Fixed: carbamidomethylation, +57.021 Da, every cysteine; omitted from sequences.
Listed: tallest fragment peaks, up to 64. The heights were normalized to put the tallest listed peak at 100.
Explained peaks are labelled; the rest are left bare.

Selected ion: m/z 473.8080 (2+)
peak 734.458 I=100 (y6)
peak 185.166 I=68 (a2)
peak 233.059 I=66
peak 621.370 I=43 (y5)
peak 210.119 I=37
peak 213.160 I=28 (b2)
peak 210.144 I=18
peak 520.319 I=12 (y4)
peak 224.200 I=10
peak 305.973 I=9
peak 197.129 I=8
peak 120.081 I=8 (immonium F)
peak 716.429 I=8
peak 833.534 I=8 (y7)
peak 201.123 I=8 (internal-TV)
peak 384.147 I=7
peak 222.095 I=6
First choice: LVLTVFVR 0.99
Mods: none
Elemental formula: C46H79N11O10
Calculated mass: 945.6011 Da
Matched intensity: 62%
Bond coverage: 4 of 7
From protein: Single-stranded DNA-binding protein (ssb, Q17ZY1)
Position in protein: 88-95
Organism: Clostridioides difficile
Neutral mass: 945.601 Da

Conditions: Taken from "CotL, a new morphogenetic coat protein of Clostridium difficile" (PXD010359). Organism: Clostridioides difficile 630. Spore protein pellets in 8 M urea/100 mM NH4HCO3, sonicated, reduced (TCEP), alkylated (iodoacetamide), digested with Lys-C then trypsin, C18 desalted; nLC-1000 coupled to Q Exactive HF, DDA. Sample details: strain: 630; material: spores; extract: total spore proteins, urea 8 M. Protein cleavage by trypsin. MS/MS on Q Exactive HF, fragmentation by HCD.